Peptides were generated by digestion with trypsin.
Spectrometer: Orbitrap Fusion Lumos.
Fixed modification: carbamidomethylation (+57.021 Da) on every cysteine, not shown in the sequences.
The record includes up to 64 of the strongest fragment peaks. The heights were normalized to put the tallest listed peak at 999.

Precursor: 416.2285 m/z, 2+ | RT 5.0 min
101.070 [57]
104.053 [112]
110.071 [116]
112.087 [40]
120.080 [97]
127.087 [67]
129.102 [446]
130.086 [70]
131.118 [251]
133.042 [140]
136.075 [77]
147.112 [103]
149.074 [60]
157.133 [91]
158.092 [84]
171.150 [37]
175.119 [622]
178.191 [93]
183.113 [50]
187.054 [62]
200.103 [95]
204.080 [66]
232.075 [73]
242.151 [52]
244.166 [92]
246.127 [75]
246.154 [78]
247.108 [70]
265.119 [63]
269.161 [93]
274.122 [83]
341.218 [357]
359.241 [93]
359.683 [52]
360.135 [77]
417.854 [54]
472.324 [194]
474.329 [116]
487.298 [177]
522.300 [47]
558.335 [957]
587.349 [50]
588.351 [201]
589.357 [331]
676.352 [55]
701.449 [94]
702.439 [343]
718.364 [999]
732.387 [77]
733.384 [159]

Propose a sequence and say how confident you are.
ICAQLAR
Chance of being right: 99%

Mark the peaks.
y1 175.119, y2 246.154, y3 359.241, y4 487.298, y5 558.335, y6 718.364, y6^2+ 359.683, b2 274.122, y1-17 158.092, a2 246.127, int(AQ) 200.103, int(CA-28) 204.080, int(CA) 232.075, int(QL) 242.151, int(CAQ) 360.135, imm. Q 101.070, imm. R-17 112.087, imm. C(cam) 133.042

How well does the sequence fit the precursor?
Calculated m/z 416.2289 implies an error of -1.0 ppm.

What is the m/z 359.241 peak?
m/z 359.241: y3, the last 3 residues (LAR), charge 1+.

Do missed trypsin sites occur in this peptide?
No missed cleavages.

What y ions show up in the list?
y1, y2, y3, y4, y5 and y6.